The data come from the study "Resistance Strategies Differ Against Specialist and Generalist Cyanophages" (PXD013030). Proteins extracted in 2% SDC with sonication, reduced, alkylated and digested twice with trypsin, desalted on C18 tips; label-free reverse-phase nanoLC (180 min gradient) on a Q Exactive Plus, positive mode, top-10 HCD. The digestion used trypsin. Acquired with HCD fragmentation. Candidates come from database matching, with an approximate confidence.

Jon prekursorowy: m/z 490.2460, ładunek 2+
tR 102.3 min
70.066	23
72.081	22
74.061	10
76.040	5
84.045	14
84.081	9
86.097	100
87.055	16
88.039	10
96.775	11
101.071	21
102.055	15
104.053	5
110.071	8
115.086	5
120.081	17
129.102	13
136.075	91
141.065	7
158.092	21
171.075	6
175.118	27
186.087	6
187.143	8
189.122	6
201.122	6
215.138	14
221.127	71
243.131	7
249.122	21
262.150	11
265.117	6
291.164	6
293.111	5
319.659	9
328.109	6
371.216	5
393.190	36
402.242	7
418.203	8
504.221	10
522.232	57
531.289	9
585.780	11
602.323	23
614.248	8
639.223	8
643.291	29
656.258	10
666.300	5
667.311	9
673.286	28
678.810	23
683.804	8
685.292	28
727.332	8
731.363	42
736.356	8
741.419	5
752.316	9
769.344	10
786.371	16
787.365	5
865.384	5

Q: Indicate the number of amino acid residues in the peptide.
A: Number of residues: 8.

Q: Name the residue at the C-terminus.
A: Residue: arginine (R).

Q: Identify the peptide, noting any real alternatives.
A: TFEALQDR
Estimated confidence: confident

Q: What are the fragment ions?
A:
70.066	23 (n/a)
72.081	22 (n/a)
74.061	10 (a1)
76.040	5 (n/a)
84.045	14 (imm(E-H2O))
84.081	9 (n/a)
86.097	100 (imm(L/I))
87.055	16 (n/a)
88.039	10 (imm(D))
96.775	11 (n/a)
101.071	21 (imm(Q))
102.055	15 (imm(E))
104.053	5 (n/a)
110.071	8 (n/a)
115.086	5 (n/a)
120.081	17 (imm(F))
129.102	13 (n/a)
136.075	91 (n/a)
141.065	7 (n/a)
158.092	21 (y1-NH3)
171.075	6 (n/a)
175.118	27 (y1)
186.087	6 (n/a)
187.143	8 (n/a)
189.122	6 (n/a)
201.122	6 (n/a)
215.138	14 (n/a)
221.127	71 (a2)
243.131	7 (n/a)
249.122	21 (b2)
262.150	11 (n/a)
265.117	6 (n/a)
291.164	6 (n/a)
293.111	5 (n/a)
319.659	9 (n/a)
328.109	6 (n/a)
371.216	5 (n/a)
393.190	36 (n/a)
402.242	7 (n/a)
418.203	8 (y3)
504.221	10 (n/a)
522.232	57 (n/a)
531.289	9 (y4)
585.780	11 (n/a)
602.323	23 (y5)
614.248	8 (n/a)
639.223	8 (n/a)
643.291	29 (n/a)
656.258	10 (n/a)
666.300	5 (n/a)
667.311	9 (n/a)
673.286	28 (n/a)
678.810	23 (n/a)
683.804	8 (n/a)
685.292	28 (n/a)
727.332	8 (n/a)
731.363	42 (y6)
736.356	8 (n/a)
741.419	5 (n/a)
752.316	9 (n/a)
769.344	10 (n/a)
786.371	16 (n/a)
787.365	5 (b7-H2O)
865.384	5 (n/a)

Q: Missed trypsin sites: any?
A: The peptide contains none.

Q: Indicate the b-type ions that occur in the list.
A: b2.

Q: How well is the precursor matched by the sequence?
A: The calculated m/z equals 490.2458; accordingly, the error equals +0.4 ppm.

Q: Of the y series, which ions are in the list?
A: y1, y3, y4, y5 and y6.